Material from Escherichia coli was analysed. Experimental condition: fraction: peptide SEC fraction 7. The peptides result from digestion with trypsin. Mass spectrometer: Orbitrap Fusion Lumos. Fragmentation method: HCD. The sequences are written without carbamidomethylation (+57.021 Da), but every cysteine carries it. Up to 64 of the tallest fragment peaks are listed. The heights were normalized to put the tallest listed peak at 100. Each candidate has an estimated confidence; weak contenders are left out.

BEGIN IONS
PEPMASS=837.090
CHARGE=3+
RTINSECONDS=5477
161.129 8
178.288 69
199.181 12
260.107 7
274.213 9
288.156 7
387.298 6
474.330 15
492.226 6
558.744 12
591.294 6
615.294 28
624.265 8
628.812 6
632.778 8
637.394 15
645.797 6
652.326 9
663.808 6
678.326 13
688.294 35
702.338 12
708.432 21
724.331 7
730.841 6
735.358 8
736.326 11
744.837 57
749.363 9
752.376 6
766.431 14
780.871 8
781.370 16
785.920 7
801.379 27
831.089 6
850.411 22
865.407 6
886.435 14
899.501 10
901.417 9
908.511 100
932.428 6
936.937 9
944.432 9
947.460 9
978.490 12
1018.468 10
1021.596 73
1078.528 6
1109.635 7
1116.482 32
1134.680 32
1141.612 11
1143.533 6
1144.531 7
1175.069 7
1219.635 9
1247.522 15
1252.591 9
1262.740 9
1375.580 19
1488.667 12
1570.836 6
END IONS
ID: unidentified